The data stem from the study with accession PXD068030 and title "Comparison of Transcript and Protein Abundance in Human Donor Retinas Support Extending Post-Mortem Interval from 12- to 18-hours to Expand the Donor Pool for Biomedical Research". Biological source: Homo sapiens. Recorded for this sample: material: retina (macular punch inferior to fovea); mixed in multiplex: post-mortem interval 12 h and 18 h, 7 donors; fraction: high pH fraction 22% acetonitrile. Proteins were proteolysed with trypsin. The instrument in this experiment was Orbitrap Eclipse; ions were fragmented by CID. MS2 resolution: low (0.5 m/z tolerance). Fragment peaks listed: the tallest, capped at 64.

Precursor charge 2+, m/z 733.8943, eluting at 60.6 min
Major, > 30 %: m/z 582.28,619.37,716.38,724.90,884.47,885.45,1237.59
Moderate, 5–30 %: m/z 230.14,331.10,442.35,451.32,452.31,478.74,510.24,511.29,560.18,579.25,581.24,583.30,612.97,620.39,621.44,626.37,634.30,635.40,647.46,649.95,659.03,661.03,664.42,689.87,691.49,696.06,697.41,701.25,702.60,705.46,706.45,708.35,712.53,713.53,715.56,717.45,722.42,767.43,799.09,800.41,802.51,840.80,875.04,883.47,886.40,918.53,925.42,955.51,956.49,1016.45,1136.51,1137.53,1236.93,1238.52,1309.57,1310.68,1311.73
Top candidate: (tmtpro)-FIVDQTQTPN - highly likely
PTMs: a TMTpro tag on the N-terminus | Formula: C59[13C]7H104N14[15N]2O21 | Error: +0.2 ppm | Protein: CLIP-associating protein 1 (CLASP1, Q7Z460) | Organism: Homo sapiens | Order taken from the database: F1-V3, D4-Q5, T6-Q7, P9-N10
Interpreted peaks: 1237.59 = b8; 724.90 = parent-H2O²⁺; 885.45 = y8-NH3; 1238.52 = b8 13C; 1136.51 = b7; 886.40 = y8-NH3 13C; 230.14 = y2; 331.10 = y3; 1137.53 = b7 13C; 664.42 = b3; 442.35 = y4-NH3; 647.46 = b3-NH3; 560.18 = y5